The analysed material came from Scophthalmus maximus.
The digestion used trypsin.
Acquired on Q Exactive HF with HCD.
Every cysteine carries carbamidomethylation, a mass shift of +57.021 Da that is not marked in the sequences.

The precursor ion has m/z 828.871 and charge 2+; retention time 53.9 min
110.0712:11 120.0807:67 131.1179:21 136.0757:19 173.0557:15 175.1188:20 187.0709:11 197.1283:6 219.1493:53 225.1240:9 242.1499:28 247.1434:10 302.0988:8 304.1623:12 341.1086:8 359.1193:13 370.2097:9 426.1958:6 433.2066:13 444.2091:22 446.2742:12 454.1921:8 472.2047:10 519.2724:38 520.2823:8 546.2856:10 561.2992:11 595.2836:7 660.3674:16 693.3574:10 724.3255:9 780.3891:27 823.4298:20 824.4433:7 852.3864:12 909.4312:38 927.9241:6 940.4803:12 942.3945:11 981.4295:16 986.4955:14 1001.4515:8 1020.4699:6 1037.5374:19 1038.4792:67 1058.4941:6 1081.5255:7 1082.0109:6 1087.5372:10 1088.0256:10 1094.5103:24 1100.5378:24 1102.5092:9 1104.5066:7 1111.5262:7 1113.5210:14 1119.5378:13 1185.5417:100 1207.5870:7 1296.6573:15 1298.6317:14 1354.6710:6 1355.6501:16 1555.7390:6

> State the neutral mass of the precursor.
It comes to 1655.727 Da, via (m/z − 1.00728) × 2.

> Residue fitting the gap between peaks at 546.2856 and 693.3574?
With a residue mass of 147.0684, phenylalanine (F) matches the gap of 147.0718.

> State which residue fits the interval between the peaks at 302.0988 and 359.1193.
The residue mass of glycine (G) is 57.0215, which matches the gap of 57.0205.

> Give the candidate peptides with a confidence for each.
GDEGLFEESFIEER 99%

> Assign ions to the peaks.
- 120.0807: immonium F
- 173.0557: b(2)
- 175.1188: y(1)
- 187.0709: EG internal
- 302.0988: b(3)
- 304.1623: y(2)
- 341.1086: b(4)-18
- 359.1193: b(4)
- 433.2066: y(3)
- 444.2091: a(5)
- 454.1921: b(5)-18
- 472.2047: b(5)
- 546.2856: y(4)
- 693.3574: y(5)
- 780.3891: y(6)
- 909.4312: y(7)
- 1020.4699: y(8)-18
- 1038.4792: y(8)
- 1185.5417: y(9)
- 1298.6317: y(10)
- 1355.6501: y(11)
Probably co-isolated: FVDGLM[+15.9949]IHSGDPVNYYVDTAVR (3+), giving b(2) 247.1434, y(4) 446.2742, y(5) 561.2992, y(6) 660.3674, y(7) 823.4298, y(8) 986.4955, y(9) 1100.5378, y(11) 1296.6573, y(14) 1555.7390